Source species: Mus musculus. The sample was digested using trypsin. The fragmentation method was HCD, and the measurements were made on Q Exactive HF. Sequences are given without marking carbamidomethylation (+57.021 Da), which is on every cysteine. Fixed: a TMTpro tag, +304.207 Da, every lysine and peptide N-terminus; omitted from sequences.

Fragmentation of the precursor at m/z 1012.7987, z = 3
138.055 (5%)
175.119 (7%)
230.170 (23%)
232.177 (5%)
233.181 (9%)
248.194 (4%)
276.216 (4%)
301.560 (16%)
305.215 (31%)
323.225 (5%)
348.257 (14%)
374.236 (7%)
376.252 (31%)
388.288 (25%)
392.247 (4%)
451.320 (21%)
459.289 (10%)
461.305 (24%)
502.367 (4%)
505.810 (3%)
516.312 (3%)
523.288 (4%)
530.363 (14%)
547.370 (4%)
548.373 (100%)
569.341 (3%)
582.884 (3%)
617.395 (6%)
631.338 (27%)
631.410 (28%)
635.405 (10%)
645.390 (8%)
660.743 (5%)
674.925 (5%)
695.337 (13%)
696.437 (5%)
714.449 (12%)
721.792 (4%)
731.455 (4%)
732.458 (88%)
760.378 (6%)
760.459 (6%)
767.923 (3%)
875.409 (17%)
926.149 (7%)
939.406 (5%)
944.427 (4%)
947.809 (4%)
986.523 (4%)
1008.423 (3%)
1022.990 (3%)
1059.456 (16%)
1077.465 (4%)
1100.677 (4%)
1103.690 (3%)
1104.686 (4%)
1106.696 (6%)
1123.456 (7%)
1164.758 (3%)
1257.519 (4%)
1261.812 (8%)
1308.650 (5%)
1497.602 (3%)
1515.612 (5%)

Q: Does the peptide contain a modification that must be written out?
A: Affirmative: oxidation on M2, phosphorylation on S7 and phosphorylation on S10.

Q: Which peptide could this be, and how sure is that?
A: AM[Oxidation]GDEDS[Phospho]DES[Phospho]GGGSPKPSPK, 85%; or AM[Oxidation]GDEDS[Phospho]DESGGGS[Phospho]PKPSPK, 10%

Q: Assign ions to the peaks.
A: whole tag at 305.215; a1 at 348.257; b1 at 376.252; y1 at 451.320; b2-CH4SO at 459.289; b3-CH4SO at 516.312; b2 at 523.288; y2-H2O at 530.363; y2 at 548.373; y5²⁺ at 582.884; y3-H2O at 617.395; b4-CH4SO at 631.338; y6²⁺ at 631.410; y3 at 635.405; y7²⁺ at 674.925; b4 at 695.337; y4-H2O at 714.449; y4 at 732.458; b5-CH4SO at 760.378; y10²⁺ at 760.459; b6-CH4SO at 875.409; b6 at 939.406; b7-H3PO4 at 1008.423; b8-H3PO4 at 1123.456; y5 at 1164.758; y6 at 1261.812

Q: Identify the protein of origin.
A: Disks large-associated protein 4 (Dlgap4, B1AZP2), residues 371 to 390.

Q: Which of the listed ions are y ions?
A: y1, y2, y3, y4, y5, y6, y7 and y10.